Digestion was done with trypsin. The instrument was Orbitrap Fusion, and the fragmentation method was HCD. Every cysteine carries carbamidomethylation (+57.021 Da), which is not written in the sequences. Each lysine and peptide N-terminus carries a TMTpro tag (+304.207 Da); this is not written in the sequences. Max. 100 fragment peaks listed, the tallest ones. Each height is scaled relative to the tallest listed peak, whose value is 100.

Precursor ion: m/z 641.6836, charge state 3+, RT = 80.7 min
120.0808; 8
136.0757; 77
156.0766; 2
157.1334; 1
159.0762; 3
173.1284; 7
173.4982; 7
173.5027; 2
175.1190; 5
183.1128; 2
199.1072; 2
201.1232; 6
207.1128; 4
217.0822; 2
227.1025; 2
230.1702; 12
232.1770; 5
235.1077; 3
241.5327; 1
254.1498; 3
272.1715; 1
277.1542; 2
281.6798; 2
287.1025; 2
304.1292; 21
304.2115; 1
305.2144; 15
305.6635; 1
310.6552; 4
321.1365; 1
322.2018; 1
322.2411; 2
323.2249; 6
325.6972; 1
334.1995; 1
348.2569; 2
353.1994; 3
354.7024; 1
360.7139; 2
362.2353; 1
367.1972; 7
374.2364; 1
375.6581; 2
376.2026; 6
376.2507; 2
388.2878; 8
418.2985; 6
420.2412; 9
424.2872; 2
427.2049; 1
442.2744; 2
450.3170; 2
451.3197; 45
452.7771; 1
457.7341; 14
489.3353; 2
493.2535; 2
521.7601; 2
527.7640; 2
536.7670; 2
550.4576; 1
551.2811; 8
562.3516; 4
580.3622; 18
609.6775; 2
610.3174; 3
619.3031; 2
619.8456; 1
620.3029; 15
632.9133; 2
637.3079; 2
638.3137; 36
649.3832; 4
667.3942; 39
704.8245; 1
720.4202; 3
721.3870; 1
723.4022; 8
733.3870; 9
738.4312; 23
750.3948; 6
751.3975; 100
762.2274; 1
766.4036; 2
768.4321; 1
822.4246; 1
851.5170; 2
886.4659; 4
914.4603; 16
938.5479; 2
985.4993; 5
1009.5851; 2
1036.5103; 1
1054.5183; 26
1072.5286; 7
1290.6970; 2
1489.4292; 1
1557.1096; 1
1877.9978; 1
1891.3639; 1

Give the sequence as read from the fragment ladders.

The precursor is at m/z 641.6836, its charge is 3+, and its neutral mass is 1922.029 Da.

y series (read from the C-terminus; start 19.018, water plus a proton):
y1 451.3197: +432.3019 = K(+304.21)
y2 580.3622: +129.0425 = E
y3 667.3942: +87.0320 = S
y4 738.4312: +71.0370 = A
y5 851.5170: +113.0858 = L/I
y6 938.5479: +87.0309 = S
y7 1009.5851: +71.0372 = A
Final y -> MH+: 913.45 = residues not identified by this step

Reading from the N-terminal end, the b series starts at a proton (1.007):
b1 420.2412: +419.2339 = D with the terminal +304.21
b2 551.2811: +131.0399 = M
b3 638.3137: +87.0326 = S
b4 751.3975: +113.0838 = L/I
b5 914.4603: +163.0628 = Y
b6 985.4993: +71.0390 = A
b7 1072.5286: +87.0293 = S

So the match is DMSLYASLASEK, and its mass works out to 1922.032 Da. Note that the steps do not separate L from I.

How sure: 99%
Interpreted peaks:
- 451.3197: y1
- 580.3622: y2
- 667.3942: y3
- 334.1995: y3++
- 738.4312: y4
- 851.5170: y5
- 938.5479: y6
- 1009.5851: y7
- 420.2412: b1
- 551.2811: b2
- 638.3137: b3
- 751.3975: b4
- 914.4603: b5
- 985.4993: b6
- 1072.5286: b7
- 562.3516: y2-H2O
- 281.6798: y2-H2O++
- 649.3832: y3-H2O
- 720.4202: y4-H2O
- 360.7139: y4-H2O++
- 620.3029: b3-H2O
- 733.3870: b4-H2O
- 1054.5183: b7-H2O
- 610.3174: a3
- 723.4022: a4
- 886.4659: a5
- 159.0762: AS internal
- 173.1284: SL-CO internal
- 183.1128: SL-H2O internal
- 201.1232: SL internal
- 207.1128: YA-CO internal
- 217.0822: SE internal
- 235.1077: YA internal
- 277.1542: LY internal
- 136.0757: Imm-Y
- 305.2144: cleaved tag